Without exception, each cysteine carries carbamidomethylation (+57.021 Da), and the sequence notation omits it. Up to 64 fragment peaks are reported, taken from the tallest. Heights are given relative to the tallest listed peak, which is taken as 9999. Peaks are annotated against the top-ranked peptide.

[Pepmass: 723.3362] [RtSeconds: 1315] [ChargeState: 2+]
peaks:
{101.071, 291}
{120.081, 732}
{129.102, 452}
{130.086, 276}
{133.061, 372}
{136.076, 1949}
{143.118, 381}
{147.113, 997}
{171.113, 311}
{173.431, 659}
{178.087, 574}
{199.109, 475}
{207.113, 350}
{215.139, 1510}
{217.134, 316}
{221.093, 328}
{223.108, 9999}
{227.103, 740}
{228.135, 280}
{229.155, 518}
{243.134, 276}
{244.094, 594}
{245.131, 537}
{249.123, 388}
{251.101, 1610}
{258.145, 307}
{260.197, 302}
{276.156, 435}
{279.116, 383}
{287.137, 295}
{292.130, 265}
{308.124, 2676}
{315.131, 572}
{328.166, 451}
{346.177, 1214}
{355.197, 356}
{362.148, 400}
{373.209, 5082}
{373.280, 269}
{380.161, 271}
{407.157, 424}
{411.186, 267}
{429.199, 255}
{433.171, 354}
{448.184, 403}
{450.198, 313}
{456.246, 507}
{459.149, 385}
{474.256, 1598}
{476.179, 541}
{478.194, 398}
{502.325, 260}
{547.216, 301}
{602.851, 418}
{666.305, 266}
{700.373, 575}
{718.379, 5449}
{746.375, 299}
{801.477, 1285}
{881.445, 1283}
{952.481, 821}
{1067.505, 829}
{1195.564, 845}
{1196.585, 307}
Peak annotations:
147.113,y1
276.156,y2
373.209,y3
474.256,y4
718.379,y6
881.445,y7
952.481,y8
1067.505,y9
1195.564,y11
251.101,b2
308.124,b3
129.102,y1-H2O
130.086,y1-NH3
258.145,y2-H2O
355.197,y3-H2O
456.246,y4-H2O
700.373,y6-H2O
476.179,b5-H2O
547.216,b6-H2O
223.108,a2
171.113,internal TP-CO
199.109,internal TP
217.134,internal PF-CO
221.093,internal YG
227.103,internal PE
244.094,internal GAD
245.131,internal PF
249.123,internal FT
292.130,internal YGA
315.131,internal GADA
328.166,internal PFT-H2O
346.177,internal PFT
407.157,internal YGAD
120.081,immonium F
136.076,immonium Y
First choice: SYGADAYPFTPEK
Reliability: 99%
Modifications: none; Molecular formula: C67H92N14O22; Calculated mass: 1444.6511 Da; Precursor error: +4.7 ppm; Share of listed intensity explained: 78%; Bond coverage: 10 of 12; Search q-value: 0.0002; Observed mass: 1444.658 Da

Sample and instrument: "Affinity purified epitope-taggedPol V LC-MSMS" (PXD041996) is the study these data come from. The sample material stems from Arabidopsis thaliana. The sample: strain: T87 cell line; material: cultured cells; genotype: stably expressing 3xFLAG-10xHis-NRPE1 and GFP; extract: anti-FLAG affinity purified Pol V complex; medium: JPL3 medium. Proteins were proteolysed with trypsin. Instrument = Q Exactive; fragmentation = HCD.